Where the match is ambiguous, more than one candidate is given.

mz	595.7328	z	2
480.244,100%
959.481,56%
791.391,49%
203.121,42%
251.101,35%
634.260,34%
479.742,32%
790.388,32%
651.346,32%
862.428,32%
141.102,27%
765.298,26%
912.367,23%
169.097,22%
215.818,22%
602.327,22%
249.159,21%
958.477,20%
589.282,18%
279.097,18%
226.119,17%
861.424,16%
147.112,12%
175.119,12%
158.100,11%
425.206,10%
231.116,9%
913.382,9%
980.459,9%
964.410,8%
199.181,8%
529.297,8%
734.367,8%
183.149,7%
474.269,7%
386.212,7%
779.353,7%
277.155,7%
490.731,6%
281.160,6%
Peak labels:
175.119: y1
251.101: a2
279.097: b2
634.260: y5
765.298: y6
912.367: y7
Peptide matches: {"DYFMSC[Carbamidomethyl]PN[Deamidated]R": "weak"}
Observed mass: 1189.451 Da

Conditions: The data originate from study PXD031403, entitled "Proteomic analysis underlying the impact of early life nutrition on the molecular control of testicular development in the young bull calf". The specimen is from Bos taurus. The protein sample was treated with trypsin for digestion. Instrument: Q Exactive (fragmentation by HCD).